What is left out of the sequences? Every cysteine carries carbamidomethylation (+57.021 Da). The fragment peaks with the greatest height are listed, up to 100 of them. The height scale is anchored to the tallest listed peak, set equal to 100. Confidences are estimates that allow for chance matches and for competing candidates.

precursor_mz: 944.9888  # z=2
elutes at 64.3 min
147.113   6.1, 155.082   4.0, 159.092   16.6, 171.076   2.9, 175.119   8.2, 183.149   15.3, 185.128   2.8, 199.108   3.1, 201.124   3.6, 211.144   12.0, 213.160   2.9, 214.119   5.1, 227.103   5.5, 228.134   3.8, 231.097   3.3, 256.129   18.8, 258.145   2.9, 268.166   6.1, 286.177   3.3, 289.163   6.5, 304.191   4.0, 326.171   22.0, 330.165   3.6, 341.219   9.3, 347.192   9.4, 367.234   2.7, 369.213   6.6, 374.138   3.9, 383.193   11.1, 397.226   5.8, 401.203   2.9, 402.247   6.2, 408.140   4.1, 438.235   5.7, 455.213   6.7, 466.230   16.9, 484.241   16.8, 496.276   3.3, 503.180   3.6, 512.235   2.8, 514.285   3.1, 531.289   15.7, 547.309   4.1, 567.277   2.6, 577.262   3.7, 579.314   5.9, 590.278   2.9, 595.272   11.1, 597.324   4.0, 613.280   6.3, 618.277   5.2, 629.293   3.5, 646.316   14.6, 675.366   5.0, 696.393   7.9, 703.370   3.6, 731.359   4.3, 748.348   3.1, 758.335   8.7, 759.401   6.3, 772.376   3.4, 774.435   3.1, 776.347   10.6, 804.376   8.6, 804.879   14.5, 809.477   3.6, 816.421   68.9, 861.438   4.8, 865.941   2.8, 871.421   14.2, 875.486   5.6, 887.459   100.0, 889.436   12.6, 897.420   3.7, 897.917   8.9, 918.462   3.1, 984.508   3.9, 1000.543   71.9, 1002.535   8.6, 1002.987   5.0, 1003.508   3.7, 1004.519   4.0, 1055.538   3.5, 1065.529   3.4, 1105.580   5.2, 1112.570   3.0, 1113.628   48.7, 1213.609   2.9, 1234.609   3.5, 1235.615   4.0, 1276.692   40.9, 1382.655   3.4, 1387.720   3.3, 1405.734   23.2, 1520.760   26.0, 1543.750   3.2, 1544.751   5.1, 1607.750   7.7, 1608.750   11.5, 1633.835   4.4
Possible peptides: {"TGPLDEYLIAGIDEINR": "high"}
Calculated monoisotopic mass: 1887.9578 Da; Error: +2.8 ppm; Backbone bonds with an ion: 14 of 16; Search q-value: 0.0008; Taxon: Synechocystis sp.
Annotation: [(155.082, "internal GP"), (175.119, "y1"), (183.149, "internal PL-CO"), (185.128, "internal IA"), (211.144, "internal PL"), (228.134, "a3"), (256.129, "b3"), (268.166, "internal GPL"), (289.163, "y2"), (326.171, "internal PLD"), (341.219, "a4"), (369.213, "b4"), (383.193, "internal GPLD"), (402.247, "y3"), (408.140, "internal DEY"), (455.213, "internal PLDE"), (466.230, "b5-H2O"), (484.241, "b5"), (531.289, "y4"), (595.272, "b6-H2O"), (613.280, "b6"), (618.277, "internal PLDEY"), (629.293, "y5-NH3"), (646.316, "y5"), (703.370, "y12 2+"), (731.359, "internal PLDEYL"), (748.348, "a7"), (758.335, "b7-H2O"), (759.401, "y6"), (776.347, "b7"), (816.421, "y7"), (861.438, "a8"), (871.421, "b8-H2O"), (887.459, "y8"), (889.436, "b8"), (984.508, "b9-H2O"), (1000.543, "y9"), (1055.538, "b10-H2O"), (1112.570, "b11-H2O"), (1113.628, "y10"), (1276.692, "y11"), (1387.720, "y12-H2O"), (1405.734, "y12"), (1520.760, "y13"), (1633.835, "y14")]

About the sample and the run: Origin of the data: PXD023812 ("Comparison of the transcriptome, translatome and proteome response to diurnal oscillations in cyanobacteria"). Taxon: Synechocystis sp. PCC 6803 substr. GT-I. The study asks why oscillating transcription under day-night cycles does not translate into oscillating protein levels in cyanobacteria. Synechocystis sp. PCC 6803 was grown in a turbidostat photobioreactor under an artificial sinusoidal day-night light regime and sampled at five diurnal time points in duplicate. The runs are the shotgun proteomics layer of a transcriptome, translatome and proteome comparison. Recorded for this sample: strain: PCC 6803 substrain GT-I; material: cells; medium: BG-11; setting: turbidostat photobioreactor, artificial day-night light regime, 7% CO2. Protease used: trypsin. Acquired on Q Exactive HF with HCD.